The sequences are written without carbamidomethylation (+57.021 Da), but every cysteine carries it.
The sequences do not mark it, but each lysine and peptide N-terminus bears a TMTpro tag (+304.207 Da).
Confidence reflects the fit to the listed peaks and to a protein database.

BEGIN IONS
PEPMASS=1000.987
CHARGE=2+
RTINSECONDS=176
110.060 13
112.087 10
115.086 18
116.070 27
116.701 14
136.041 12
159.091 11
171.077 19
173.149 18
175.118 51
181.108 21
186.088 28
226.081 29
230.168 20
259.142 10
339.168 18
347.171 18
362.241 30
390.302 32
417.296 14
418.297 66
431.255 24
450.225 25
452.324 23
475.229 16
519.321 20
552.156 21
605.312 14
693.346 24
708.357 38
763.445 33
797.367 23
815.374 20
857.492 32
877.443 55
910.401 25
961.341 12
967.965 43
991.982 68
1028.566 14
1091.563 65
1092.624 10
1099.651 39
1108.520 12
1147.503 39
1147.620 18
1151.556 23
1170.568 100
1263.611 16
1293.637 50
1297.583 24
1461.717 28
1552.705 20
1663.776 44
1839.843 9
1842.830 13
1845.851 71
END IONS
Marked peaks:
112.087  imm(R-NH3)
175.118  y1+
259.142  y2-NH3+
362.241  b1+
431.255  b2-H2O+
708.357  b5+
763.445  y7+
910.401  b7+
991.982  prec-H2O++
1091.563  y11+
1293.637  y13+
1552.705  y16+
Candidate: GSSGDSDSPGSSSLSLTR 0.90
Intensity explained: 27%
Bond coverage: 6 of 17
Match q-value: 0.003
Precursor neutral mass: 1999.959 Da
Residues the ladder does not order: S3-D5, S6-D7, S8-S11, S12-T17

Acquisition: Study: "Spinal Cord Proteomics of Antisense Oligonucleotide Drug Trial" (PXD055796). This one is from Homo sapiens. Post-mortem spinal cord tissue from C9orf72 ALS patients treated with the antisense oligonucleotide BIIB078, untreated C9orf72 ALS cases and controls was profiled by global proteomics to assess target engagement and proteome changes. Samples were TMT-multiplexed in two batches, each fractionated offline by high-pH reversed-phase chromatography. Recorded for this sample: run type: fraction series; material: spinal cord tissue; extract: high-pH reversed-phase peptide fraction; fraction: 49. The protease used was trypsin. Instrument and fragmentation method: Orbitrap Astral, HCD.